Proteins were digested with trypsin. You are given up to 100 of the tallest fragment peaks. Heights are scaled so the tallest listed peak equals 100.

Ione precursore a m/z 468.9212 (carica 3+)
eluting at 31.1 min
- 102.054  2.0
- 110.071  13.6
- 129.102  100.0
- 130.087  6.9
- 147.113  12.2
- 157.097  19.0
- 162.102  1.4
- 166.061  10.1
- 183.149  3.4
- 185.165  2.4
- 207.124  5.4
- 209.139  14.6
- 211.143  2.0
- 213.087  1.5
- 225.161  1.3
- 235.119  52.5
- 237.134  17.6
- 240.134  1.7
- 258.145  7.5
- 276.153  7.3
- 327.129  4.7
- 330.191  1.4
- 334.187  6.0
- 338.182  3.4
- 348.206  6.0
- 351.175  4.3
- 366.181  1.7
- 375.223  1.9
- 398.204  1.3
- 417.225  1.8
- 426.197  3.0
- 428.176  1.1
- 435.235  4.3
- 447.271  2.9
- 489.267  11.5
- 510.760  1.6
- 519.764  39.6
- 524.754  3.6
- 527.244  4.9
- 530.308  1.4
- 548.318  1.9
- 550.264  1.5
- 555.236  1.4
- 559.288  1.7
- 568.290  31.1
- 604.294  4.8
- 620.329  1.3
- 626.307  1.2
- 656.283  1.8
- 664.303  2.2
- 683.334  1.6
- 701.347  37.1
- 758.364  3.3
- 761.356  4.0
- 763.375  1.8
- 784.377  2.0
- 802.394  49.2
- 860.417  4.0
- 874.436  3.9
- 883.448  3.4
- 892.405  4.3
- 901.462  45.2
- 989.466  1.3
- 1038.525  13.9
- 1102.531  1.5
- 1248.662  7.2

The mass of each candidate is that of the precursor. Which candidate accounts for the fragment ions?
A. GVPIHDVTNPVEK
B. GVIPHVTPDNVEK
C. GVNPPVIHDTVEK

B. Counting the matched b and y ions gives 8 for A, 14 for B and 5 for C.

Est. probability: 99%
Ion assignments: imm. E (102.054), imm. H (110.071), a2 (129.102), y1-NH3 (130.087), y1 (147.113), b2 (157.097), internal-IP-CO (183.149), internal-PH-CO (207.124), internal-HV-CO (209.139), internal-IP (211.143), internal-PD (213.087), internal-PH (235.119), internal-HV (237.134), y2-H2O (258.145), y2 (276.153), internal-PDN (327.129), internal-PHV (334.187), internal-HVT (338.182), internal-IPH (348.206), y6²⁺ (351.175), y3 (375.223), internal-PDNV (426.197), internal-TPDN (428.176), internal-PHVT (435.235), internal-VIPH (447.271), y4 (489.267), y9-H2O²⁺ (510.760), y9²⁺ (519.764), y10-H2O²⁺ (559.288), y10²⁺ (568.290), y5 (604.294), y6-H2O (683.334), y6 (701.347), y7-H2O (784.377), y7 (802.394), y8-H2O (883.448), y8 (901.462), y9 (1038.525), y11 (1248.662)